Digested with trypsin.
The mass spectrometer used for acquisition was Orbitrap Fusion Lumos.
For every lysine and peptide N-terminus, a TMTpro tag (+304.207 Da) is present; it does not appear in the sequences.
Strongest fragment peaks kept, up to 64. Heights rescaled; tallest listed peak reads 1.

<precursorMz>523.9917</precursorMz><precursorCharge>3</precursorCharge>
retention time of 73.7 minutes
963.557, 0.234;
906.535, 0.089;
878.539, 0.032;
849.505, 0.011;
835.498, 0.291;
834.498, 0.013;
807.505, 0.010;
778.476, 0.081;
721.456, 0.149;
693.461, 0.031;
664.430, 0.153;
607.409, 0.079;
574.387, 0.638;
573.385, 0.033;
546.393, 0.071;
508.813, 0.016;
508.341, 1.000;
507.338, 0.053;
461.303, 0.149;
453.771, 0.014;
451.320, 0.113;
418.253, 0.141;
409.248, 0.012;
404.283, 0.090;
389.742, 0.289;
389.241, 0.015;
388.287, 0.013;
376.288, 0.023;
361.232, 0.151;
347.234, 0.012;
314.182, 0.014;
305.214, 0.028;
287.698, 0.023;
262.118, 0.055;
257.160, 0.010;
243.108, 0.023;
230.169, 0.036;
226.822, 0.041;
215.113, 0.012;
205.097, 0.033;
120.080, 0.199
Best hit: VGLFGGAGVGK (99%)
Modifications: only the fixed ones | Formula: C60[13C]14H122N14[15N]4O18 | Matched intensity: 80% | Precursor neutral mass: 1568.953 Da | Residues whose order the peaks leave open: none
Peak annotations:
963.557, 0.234 "b8";
906.535, 0.089 "b7";
878.539, 0.032 "a7";
849.505, 0.011 "y7";
835.498, 0.291 "b6";
834.498, 0.013 "?";
807.505, 0.010 "a6";
778.476, 0.081 "b5";
721.456, 0.149 "b4";
693.461, 0.031 "a4";
664.430, 0.153 "y4";
607.409, 0.079 "y3";
574.387, 0.638 "b3";
573.385, 0.033 "?";
546.393, 0.071 "a3";
508.813, 0.016 "?";
508.341, 1.000 "y2";
507.338, 0.053 "?";
461.303, 0.149 "b2";
453.771, 0.014 "?";
451.320, 0.113 "y1";
418.253, 0.141 "?";
409.248, 0.012 "?";
404.283, 0.090 "b1";
389.742, 0.289 "?";
389.241, 0.015 "?";
388.287, 0.013 "?";
376.288, 0.023 "a1";
361.232, 0.151 "?";
347.234, 0.012 "?";
314.182, 0.014 "?";
305.214, 0.028 "whole tag";
287.698, 0.023 "?";
262.118, 0.055 "int(FGG)";
257.160, 0.010 "?";
243.108, 0.023 "int(GGAG)";
230.169, 0.036 "?";
226.822, 0.041 "?";
215.113, 0.012 "?";
205.097, 0.033 "int(FG)";
120.080, 0.199 "imm(F)"